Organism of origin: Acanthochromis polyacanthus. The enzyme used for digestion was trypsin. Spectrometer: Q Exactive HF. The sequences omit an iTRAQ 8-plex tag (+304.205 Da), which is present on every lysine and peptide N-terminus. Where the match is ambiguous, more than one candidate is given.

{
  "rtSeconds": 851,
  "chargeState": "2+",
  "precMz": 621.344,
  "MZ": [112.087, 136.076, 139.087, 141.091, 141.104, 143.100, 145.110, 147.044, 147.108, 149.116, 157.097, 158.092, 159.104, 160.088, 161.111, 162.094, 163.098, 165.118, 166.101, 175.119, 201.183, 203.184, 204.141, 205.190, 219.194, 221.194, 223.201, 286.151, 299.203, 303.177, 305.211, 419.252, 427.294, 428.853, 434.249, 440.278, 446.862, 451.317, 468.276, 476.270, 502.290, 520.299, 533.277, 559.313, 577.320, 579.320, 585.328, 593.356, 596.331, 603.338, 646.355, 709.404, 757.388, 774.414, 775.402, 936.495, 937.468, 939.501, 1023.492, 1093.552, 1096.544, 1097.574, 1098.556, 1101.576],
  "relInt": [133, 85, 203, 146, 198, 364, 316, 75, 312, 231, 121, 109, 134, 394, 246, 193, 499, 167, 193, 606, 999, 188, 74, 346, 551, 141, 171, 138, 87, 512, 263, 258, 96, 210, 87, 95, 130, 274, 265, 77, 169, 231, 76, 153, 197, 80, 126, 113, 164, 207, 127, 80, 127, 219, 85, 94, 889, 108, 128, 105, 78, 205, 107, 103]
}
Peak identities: 175.119 [y1 +R], 303.177 [y2 +Q], 533.277 [y4 +TE], 646.355 [y5 +L], 774.414 [y6 +Q], 468.276 [b1 +Y], 596.331 [b2 +Q], 939.501 [b5 +LTE], 158.092 [y1-NH3], 286.151 [y2-NH3], 757.388 [y6-NH3], 440.278 [a1], 112.087 [imm(R-NH3)], 136.076 [imm(Y)], 305.211 [intact tag]
Shortlist: {"YQLTEQR": "99%"}
Modified residues: only the fixed ones
Calculated monoisotopic mass: 1240.6719 Da
Order not fixed by the main ion series: T4-E5